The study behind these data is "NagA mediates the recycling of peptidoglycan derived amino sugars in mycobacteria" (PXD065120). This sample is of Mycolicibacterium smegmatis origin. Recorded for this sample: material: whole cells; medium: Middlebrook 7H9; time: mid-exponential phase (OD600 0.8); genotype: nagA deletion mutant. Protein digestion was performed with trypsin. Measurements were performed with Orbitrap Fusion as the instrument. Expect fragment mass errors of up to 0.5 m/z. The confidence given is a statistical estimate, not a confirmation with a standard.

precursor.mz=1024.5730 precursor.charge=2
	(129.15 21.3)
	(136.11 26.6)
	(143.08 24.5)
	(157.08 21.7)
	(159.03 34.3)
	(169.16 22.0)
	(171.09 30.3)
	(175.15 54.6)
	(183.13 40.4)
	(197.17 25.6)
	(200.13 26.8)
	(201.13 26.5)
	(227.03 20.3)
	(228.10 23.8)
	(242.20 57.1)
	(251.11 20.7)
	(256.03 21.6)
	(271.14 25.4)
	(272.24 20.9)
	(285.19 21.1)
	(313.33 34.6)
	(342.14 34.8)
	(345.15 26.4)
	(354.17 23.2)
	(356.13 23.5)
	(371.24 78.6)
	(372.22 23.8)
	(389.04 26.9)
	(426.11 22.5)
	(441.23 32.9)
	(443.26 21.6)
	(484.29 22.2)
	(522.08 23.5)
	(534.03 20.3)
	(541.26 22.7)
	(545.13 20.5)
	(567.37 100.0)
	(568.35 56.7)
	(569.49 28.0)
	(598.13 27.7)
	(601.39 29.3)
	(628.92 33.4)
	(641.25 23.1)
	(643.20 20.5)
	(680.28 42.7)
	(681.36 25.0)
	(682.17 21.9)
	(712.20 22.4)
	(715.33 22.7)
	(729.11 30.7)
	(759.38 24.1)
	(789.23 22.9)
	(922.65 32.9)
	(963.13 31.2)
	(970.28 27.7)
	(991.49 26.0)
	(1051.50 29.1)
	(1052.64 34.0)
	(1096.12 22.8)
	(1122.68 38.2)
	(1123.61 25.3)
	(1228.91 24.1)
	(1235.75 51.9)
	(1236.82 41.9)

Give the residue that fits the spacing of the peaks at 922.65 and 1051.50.
The gap is 128.85, which matches glutamate (E), residue mass 129.04.

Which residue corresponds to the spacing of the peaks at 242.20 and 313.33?
The gap comes to 71.13. The residue that fits is alanine (A), residue mass 71.04.

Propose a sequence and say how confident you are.
AVAAQSEGVLAEEIIPVPVR, firm

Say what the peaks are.
a2: 143.08
y1-H2O: 157.08
b2: 171.09
y1: 175.15
b3: 242.20
a4: 285.19
b4: 313.33
y3-NH3: 354.17
y3: 371.24
y3 13C: 372.22
b5: 441.23
y5: 567.37
y6: 680.28
y6 13C: 681.36
y8: 922.65
y9: 1051.50
y10: 1122.68
y10 13C: 1123.61
y11: 1235.75
y11 13C: 1236.82

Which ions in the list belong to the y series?
y1, y3, y5, y6, y8, y9, y10 and y11.

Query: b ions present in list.
b2, b3, b4 and b5.

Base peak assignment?
The signal at m/z 567.37 is annotated y5: the last 5 residues (PVPVR), charge 1+.